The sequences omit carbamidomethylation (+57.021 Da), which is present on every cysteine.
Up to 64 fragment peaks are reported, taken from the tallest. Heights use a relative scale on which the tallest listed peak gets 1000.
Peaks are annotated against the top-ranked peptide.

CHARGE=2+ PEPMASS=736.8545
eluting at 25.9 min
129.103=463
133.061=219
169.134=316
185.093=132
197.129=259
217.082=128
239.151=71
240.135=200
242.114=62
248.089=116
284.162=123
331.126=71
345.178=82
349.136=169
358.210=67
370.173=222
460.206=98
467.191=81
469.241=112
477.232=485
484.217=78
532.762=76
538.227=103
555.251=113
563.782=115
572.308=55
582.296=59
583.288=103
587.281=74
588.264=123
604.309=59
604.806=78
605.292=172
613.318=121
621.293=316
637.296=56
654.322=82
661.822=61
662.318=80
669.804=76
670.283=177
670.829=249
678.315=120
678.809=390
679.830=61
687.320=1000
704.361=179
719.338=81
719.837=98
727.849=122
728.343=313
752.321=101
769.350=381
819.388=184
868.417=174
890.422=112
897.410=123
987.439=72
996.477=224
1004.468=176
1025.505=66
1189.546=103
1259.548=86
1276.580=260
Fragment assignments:
133.061	y1 +N
248.089	y2 +D
349.136	y3 +T
477.232	y4 +K
605.292	y5 +Q
704.361	y6 +V
819.388	y7 +D
890.422	y8 +A
1004.468	y9 +N
1189.546	y11 +GQ
1276.580	y12 +S
687.320	y13 2+ +P
197.129	b2 +VP
284.162	b3 +S
469.241	b5 +GQ
583.288	b6 +N
654.322	b7 +A
769.350	b8 +D
868.417	b9 +V
996.477	b10 +Q
613.318	b12 2+ +KT
670.829	b13 2+ +D
331.126	y3-H2O
460.206	y4-NH3
587.281	y5-H2O
588.264	y5-NH3
987.439	y9-NH3
1259.548	y12-NH3
678.315	y13-H2O 2+
678.809	y13-NH3 2+
637.296	b7-NH3
752.321	b8-NH3
604.309	b12-H2O 2+
604.806	b12-NH3 2+
661.822	b13-H2O 2+
662.318	b13-NH3 2+
169.134	a2
727.849	precursor-H2O 2+
728.343	precursor-NH3 2+
185.093	int PS
217.082	int TD
242.114	int PSG
345.178	int KTD
358.210	int QKT
370.173	int PSGQ
484.217	int PSGQN
555.251	int PSGQNA
Possible sequences:
- VPSGQNADVQKTDN (prob. 0.99)
Modified residues: none
Formula: C59H97N19O25
Monoisotopic mass: 1471.6903 Da
Bond coverage: 12 of 13
Neutral mass: 1471.694 Da
Order not fixed by the main ion series: G4-Q5

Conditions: Sample species: Homo sapiens. Sample conditions: strain: A375 melanoma cell line; material: cells; extract: streptavidin enrichment of biotinylated proteins. The digest was prepared with trypsin. Note that the data were acquired on Q Exactive with HCD fragmentation.